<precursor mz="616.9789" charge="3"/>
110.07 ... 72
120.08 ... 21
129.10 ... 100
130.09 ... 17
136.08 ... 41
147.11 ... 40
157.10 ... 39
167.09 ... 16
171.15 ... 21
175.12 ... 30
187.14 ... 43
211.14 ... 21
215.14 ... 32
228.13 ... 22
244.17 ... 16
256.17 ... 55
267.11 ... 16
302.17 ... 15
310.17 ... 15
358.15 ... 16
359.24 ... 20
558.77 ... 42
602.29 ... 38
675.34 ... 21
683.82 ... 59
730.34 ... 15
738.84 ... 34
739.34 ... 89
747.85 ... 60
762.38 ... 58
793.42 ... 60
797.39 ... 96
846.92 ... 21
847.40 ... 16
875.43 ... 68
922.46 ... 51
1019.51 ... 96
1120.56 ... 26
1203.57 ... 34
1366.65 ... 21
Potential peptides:
  VGVVQYSH[Carbamidomethyl]EGTFEAIR | fairly high
PTMs: carbamidomethylation on H8
Chemical formula: C82H125N23O26
Mass error: -0.9 ppm
Taxon: Mus musculus
Residues whose order the peaks leave open: G10-E13, A14-I15
What each peak is: [(175.12, "y(1)"), (359.24, "y(3)"), (793.42, "y(7)"), (922.46, "y(8)"), (558.77, "y(9)^2"), (1203.57, "y(10)"), (602.29, "y(10)^2"), (1366.65, "y(11)"), (683.82, "y(11)^2"), (747.85, "y(12)^2"), (797.39, "y(13)^2"), (846.92, "y(14)^2"), (875.43, "y(15)^2"), (157.10, "b(2)"), (256.17, "b(3)"), (738.84, "y(12)-18^2"), (739.34, "y(12)-17^2"), (129.10, "a(2)"), (228.13, "VQ internal"), (110.07, "imm(H)"), (120.08, "imm(F)"), (136.08, "imm(Y)")]

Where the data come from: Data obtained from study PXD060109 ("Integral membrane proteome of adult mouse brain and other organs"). The analysed material came from Mus musculus. Experimental condition: genotype: wild type; material: bladder; extract: integral membrane fraction (carbonate-extracted); time: adult. Enzyme: trypsin.